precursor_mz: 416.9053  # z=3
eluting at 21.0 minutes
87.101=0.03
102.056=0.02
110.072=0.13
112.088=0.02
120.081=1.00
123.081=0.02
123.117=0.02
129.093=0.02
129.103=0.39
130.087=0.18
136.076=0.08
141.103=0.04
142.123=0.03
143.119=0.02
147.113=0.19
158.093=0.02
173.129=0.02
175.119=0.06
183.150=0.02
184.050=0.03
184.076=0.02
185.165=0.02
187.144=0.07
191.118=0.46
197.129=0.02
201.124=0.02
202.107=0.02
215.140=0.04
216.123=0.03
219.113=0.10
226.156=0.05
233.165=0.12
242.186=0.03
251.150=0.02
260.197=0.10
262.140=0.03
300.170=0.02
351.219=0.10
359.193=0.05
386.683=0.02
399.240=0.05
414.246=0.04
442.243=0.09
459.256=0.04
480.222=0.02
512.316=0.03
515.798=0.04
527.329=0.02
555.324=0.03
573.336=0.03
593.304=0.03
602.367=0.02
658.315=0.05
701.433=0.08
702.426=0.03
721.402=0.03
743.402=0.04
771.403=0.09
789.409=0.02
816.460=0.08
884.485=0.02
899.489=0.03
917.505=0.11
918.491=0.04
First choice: AFITDVRGELK
Certainty: confident
Lower-ranked matches: none
Modifications: none; Error: +5.3 ppm; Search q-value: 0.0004; From protein: Protein translocase subunit SecE (secE, A0A0K2GAJ1)
Labelled peaks:
- 147.113: y1
- 260.197: y2
- 602.367: y5
- 701.433: y6
- 351.219: y6^2
- 816.460: y7
- 917.505: y8
- 459.256: y8^2
- 515.798: y9^2
- 219.113: b2
- 129.103: y1-18
- 130.087: y1-17
- 242.186: y2-18
- 899.489: y8-18
- 191.118: a2
- 187.144: int(IT-28)
- 197.129: int(IT-18)
- 215.140: int(IT)
- 442.243: int(VRGE)
- 102.056: imm E
- 112.088: imm R-17
- 120.081: imm F

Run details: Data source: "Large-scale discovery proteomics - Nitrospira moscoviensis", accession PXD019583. The biological source of the sample is Nitrospira moscoviensis. Sample details: strain: M-1; genome: NZ_CP011801.1; material: cells; medium: NOB mineral salts medium with nitrite; setting: membrane bioreactor, steady state; extract: membrane protein fraction (DDM solubilised). Digestion of the proteins employed trypsin. Data were collected on Q Exactive.